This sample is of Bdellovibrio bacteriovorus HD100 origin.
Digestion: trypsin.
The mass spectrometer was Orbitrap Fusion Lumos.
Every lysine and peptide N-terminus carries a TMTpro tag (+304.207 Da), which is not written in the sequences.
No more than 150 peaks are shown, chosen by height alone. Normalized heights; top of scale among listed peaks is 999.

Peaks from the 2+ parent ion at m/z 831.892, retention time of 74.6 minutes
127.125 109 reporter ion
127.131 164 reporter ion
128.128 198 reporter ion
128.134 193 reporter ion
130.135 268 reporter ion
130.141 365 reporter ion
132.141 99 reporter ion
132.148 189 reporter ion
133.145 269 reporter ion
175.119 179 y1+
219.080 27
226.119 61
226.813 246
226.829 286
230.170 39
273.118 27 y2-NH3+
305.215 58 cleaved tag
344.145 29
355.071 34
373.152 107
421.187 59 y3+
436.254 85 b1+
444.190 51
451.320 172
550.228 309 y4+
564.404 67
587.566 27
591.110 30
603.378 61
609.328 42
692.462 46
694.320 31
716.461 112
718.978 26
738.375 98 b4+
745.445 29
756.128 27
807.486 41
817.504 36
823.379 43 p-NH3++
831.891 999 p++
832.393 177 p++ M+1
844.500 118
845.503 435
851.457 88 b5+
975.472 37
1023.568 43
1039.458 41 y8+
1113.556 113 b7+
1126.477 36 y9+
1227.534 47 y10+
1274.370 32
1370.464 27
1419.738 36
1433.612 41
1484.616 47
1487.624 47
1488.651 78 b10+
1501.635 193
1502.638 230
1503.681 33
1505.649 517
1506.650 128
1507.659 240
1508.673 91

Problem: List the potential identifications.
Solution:
1. MTSNIFDEMDR, 99%
Apparently also in the isolation window: INALEPQM(ox)AALTDDQLK (3+, m/z 832.46): 451.320 (y1+) | 564.404 (y2+) | 603.378 (b3+) | 692.462 (y3+) | 716.461 (b4+) | 807.486 (y4+) | 845.503 (b5+) | 1023.568 (y6+)